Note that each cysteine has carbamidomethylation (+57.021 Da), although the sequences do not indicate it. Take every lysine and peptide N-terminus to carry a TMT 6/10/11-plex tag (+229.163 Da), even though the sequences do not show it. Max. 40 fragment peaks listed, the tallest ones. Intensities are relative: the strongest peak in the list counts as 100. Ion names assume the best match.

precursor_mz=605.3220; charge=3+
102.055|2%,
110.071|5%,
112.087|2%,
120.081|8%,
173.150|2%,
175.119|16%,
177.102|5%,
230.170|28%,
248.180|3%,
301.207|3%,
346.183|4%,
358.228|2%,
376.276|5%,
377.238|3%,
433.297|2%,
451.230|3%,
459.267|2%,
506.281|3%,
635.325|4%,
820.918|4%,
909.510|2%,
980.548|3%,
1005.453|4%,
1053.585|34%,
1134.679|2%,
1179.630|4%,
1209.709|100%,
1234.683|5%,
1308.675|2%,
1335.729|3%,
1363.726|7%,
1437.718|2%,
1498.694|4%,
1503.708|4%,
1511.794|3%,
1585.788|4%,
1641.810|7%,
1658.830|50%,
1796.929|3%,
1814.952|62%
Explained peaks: 102.055 imm. E, 112.087 imm. R-17, 120.081 imm. F, 175.119 y1, 230.170 tag ion, 377.238 b1, 451.230 y3, 506.281 b2, 635.325 b3, 1179.630 y7, 1234.683 b6, 1308.675 y8, 1335.729 a7, 1363.726 b7, 1437.718 y9
Ranking:
  FEENQKEFER, 0.90
Modified residues: only the fixed ones
Molecular formula: C75[13C]8H126N18[15N]2O25
Calculated mass: 1812.9412 Da
Precursor error: +1.6 ppm
Intensity explained: 22%
Protein match: Crooked neck-like protein 1 (CRNKL1, Q9BZJ0)
Residues: 422-431
Protein's organism: Homo sapiens
Measured neutral mass: 1812.944 Da
Order not shown by the fragments: N4-K6, F8-E9

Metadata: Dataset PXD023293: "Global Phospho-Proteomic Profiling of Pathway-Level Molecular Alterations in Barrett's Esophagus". Source species: Homo sapiens. The sample: material: esophageal biopsy; multiplexed: Barrett's esophagus, paired adjacent normal and non-Barrett's control biopsies. The protein sample was treated with trypsin for digestion. Run on Q Exactive HF-X. The software merged each recognised isotope cluster into one peak at charge 1.